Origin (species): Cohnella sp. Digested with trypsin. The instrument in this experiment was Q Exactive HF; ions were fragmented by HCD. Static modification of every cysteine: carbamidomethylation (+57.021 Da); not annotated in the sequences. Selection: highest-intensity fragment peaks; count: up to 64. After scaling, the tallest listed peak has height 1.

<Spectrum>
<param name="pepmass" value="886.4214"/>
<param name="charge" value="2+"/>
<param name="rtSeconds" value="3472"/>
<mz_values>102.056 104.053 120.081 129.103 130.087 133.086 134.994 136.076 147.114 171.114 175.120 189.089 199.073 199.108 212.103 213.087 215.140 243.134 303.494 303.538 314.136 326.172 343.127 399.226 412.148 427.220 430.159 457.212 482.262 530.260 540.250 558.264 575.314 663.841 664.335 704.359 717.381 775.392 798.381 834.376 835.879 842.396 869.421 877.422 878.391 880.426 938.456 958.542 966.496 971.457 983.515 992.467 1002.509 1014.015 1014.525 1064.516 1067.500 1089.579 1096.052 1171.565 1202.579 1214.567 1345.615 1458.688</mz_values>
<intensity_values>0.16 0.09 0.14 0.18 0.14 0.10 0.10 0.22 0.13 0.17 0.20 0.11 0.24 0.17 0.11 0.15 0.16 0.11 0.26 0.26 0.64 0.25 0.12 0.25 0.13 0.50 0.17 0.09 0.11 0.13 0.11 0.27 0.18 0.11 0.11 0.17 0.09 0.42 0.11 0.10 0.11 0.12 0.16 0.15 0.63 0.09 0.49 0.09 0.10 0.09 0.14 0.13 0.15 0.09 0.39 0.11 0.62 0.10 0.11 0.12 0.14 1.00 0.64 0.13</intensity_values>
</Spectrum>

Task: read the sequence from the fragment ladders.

Taking the precursor at m/z 886.4214 with its charge of 2+, we get a neutral mass of 1770.828 Da.

Here is the y series, read from the C-terminus and starting from water plus a proton (19.018):
y1 175.120: +156.102 = R
y? 575.314: +400.194 = a gap, not read here
y? 704.359: +129.045 = E
y? 775.392: +71.033 = A
y? 938.456: +163.064 = Y
y? 1067.500: +129.044 = E
y? 1214.567: +147.067 = F
y? 1345.615: +131.048 = M
y? 1458.688: +113.073 = L/I
Final y -> MH+: 313.15 = a gap, not read here

Here is the b series, read from the N-terminus and starting from a proton (1.007):
b2 199.108: +198.101 = a gap (could be P + T, in either order)
b3 314.136: +115.028 = D
b4 427.220: +113.084 = L/I
b5 558.264: +131.044 = M
b7 834.376: +276.112 = a gap (could be E + F, in either order)

Combined: [198.101 Da]DLMFEYAE[400.194 Da]R. These steps give only the mass of each gap. L = Leu or Ile.

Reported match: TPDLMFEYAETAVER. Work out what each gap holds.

198.101: TP, 198.100 by calculation
400.194: TAVE, 400.196 by calculation
The whole peptide comes to 1770.813 Da, against 1770.828 measured.

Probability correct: 99%
Explained peaks: y1 175.120; y5 575.314; y6 704.359; y7 775.392; y8 938.456; y9 1067.500; y10 1214.567; y11 1345.615; y12 1458.688; y14^2+ 835.879; b2 199.108; b3 314.136; b4 427.220; b5 558.264; b7 834.376; b5-H2O 540.250; a2 171.114; a4 399.226; prec-H2O^2+ 877.422; int. PD 213.087; int. PDL 326.172; int. PDLM 457.212; imm. E 102.056; imm. M 104.053; imm. F 120.081; imm. Y 136.076